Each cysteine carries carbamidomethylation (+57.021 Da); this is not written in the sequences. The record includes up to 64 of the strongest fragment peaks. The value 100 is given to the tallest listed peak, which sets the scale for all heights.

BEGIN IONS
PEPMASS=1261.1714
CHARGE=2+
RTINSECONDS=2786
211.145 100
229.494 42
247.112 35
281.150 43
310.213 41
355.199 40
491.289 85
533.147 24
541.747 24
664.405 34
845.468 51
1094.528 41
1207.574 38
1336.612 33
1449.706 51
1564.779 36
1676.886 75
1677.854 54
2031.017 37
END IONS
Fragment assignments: {"y2 +VY": 281.150, "y4 +PL": 491.289, "y8": 845.468, "b10": 1094.528, "b11 +L": 1207.574, "b12 +E": 1336.612, "b13 +L": 1449.706, "b19": 2031.017}
Likeliest peptide: HLDNLSEADVLELNIPTGVPLVY
Conf.: 90%
Mods: none; Backbone bonds with an ion: 7 of 22; Cleavage: one end was not made by the enzyme

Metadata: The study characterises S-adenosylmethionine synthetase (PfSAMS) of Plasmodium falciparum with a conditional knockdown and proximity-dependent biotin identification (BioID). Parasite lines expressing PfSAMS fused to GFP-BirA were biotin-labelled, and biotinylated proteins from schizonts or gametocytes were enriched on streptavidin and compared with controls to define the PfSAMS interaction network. Protein digestion was performed with trypsin. The peptide ions were fragmented by HCD.